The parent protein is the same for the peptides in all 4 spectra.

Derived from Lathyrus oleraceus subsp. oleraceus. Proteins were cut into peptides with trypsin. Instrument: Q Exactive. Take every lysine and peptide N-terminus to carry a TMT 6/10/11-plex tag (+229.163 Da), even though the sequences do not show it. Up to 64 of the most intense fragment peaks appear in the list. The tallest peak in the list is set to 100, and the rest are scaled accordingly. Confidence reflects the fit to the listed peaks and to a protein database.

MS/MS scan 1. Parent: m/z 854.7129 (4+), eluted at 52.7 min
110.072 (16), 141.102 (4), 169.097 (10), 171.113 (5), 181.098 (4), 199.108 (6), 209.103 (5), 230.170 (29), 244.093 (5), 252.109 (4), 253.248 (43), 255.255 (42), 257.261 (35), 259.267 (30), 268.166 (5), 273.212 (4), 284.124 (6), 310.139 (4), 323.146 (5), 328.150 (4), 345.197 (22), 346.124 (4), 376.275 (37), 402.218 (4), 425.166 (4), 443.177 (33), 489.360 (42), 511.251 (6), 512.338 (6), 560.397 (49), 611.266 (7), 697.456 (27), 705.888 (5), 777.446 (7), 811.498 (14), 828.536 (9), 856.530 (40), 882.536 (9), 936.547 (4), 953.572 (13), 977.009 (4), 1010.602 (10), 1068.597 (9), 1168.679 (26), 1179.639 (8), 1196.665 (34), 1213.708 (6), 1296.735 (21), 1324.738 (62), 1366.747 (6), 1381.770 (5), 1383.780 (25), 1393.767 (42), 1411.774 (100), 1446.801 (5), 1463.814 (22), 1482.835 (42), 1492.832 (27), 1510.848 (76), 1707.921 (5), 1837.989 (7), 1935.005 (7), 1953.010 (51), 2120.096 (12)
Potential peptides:
1) DGPKPGWQSVPTEDPAVQDAANHAIK (99%)
Marked peaks:
110.07: Imm-H
141.10: internal-PA-28
169.10: internal-PA
171.11: internal-AV
181.10: internal-PT-18
199.11: internal-PT
209.10: internal-HA
230.17: whole tag
244.09: internal-QD
252.11: internal-NH
268.17: internal-PAV
284.12: internal-DPA
310.14: internal-PTE-18
323.15: internal-ANH
328.15: internal-PTE
345.20: b1
346.12: internal-TED
376.28: y1
402.22: b2
443.18: internal-PTED
489.36: y2
511.25: internal-PAVQD
512.34: internal-GPK
560.40: y3
611.27: internal-PTEDPA
697.46: y4
811.50: y5
828.54: a4
856.53: b4
882.54: y6
936.55: b5-17
953.57: b5
977.01: b14(2+)
1010.60: b6
1068.60: y8
1324.74: b8
1383.78: a9
1393.77: b9-18
1411.77: b9
1446.80: y12-17
1463.81: y12
1492.83: b10-18
1510.85: b10
1837.99: b13
1935.01: b14-18
1953.01: b14

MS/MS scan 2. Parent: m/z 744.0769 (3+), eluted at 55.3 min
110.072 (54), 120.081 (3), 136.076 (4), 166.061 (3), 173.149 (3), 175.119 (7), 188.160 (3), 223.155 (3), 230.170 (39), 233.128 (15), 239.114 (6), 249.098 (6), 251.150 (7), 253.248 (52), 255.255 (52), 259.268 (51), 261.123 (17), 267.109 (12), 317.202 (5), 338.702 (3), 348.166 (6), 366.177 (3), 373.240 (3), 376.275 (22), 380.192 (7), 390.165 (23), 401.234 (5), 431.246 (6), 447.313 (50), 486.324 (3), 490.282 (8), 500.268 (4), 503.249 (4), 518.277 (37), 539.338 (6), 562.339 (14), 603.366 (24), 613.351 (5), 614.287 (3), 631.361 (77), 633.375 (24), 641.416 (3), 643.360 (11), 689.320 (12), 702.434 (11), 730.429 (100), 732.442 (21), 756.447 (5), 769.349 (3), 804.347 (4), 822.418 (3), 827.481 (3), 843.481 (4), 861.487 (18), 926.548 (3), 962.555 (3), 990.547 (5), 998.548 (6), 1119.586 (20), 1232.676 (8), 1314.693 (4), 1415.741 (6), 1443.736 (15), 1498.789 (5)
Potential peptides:
1) SNSLVPYELHEVADAK (99%)
Marked peaks:
110.07: Imm-H
136.08: Imm-Y
223.16: internal-LH-28
230.17: whole tag
233.13: internal-PY-28
239.11: internal-HE-28
249.10: internal-HE-18
251.15: internal-LH
261.12: internal-PY
267.11: internal-HE
317.20: b1
348.17: internal-HEV-18
366.18: internal-HEV
376.28: y1
380.19: internal-ELH
390.17: internal-PYE
431.25: b2
447.31: y2
490.28: a3
500.27: b3-18
503.25: internal-PYEL
518.28: b3
562.34: y3
603.37: a4
613.35: b4-18
631.36: b4
633.38: y4
702.43: a5
730.43: b5
732.44: y5
769.35: internal-PYELHE
827.48: b6
843.48: y6-18
861.49: y6
962.56: a7
990.55: b7
998.55: y7
1119.59: b8
1232.68: b9

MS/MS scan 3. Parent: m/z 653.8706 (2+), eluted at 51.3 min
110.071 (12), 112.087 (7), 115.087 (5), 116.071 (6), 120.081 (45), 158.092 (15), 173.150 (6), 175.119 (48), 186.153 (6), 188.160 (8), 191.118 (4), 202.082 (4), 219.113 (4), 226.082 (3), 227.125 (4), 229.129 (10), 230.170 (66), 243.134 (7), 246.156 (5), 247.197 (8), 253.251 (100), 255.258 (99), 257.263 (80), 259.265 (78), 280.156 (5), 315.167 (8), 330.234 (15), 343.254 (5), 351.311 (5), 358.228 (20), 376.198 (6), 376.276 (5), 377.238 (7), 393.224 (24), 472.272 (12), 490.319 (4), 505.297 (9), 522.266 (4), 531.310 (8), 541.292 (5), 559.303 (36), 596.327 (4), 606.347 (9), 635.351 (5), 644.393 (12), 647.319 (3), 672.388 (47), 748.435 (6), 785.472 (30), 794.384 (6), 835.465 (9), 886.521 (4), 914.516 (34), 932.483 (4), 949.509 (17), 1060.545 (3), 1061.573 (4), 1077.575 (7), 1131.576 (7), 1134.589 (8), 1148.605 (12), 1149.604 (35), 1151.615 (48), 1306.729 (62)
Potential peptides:
1) QNSLLEFAR (99%)
Marked peaks:
112.09: Imm-R-17
120.08: Imm-F
158.09: y1-17
175.12: y1
229.13: y2-17
230.17: whole tag
246.16: y2
315.17: internal-NSL
330.23: a1
358.23: b1
376.20: y3-17
393.22: y3
472.27: b2
522.27: y4
531.31: a3
541.29: b3-18
559.30: b3
635.35: y5
644.39: a4
672.39: b4
748.44: y6
785.47: b5
835.47: y7
886.52: a6
914.52: b6
932.48: y8-17
949.51: y8
1061.57: b7
1306.73: precursor

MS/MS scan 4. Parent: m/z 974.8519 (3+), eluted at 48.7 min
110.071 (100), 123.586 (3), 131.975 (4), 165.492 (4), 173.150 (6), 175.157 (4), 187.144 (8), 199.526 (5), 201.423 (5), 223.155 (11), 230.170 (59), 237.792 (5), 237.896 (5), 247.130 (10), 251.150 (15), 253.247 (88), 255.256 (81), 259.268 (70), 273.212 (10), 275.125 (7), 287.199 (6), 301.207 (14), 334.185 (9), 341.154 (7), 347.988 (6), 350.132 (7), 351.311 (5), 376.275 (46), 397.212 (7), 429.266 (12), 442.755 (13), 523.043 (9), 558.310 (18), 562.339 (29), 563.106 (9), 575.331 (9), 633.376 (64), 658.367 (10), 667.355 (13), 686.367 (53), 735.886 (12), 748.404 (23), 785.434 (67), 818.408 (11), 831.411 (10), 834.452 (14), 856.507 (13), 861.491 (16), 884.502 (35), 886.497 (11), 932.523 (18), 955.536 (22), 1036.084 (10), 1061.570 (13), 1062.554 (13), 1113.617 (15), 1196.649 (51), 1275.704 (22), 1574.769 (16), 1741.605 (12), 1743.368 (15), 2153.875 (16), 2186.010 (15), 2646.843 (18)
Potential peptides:
1) AQEQVVAGTM[+15.9949]HHLTIEAIDAGEK (99%)
Marked peaks:
110.07: Imm-H
223.16: internal-HL-28
230.17: whole tag
247.13: internal-HH-28
251.15: internal-HL
273.21: a1
275.13: internal-HH
301.21: b1
376.28: y1
429.27: b2
558.31: b3
562.34: y3
633.38: y4
686.37: b4
748.40: y5
785.43: b5
856.51: a6
861.49: y6
884.50: b6
932.52: y7
955.54: b7
1061.57: y8
1113.62: b9
1196.65: b10-64
1275.70: y10

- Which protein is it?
  Cysteine proteinase inhibitor (KIW84_044763, A0A9D4XGY3, Pisum sativum).

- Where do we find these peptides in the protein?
  QNSLLEFAR (76-84), AQEQVVAGTMHHLTIEAIDAGEK (88-110), DGPKPGWQSVPTEDPAVQDAANHAIK (152-177), SNSLVPYELHEVADAK (183-198).

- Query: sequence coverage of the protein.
  The covered part amounts to 74 of 245 residues (30%).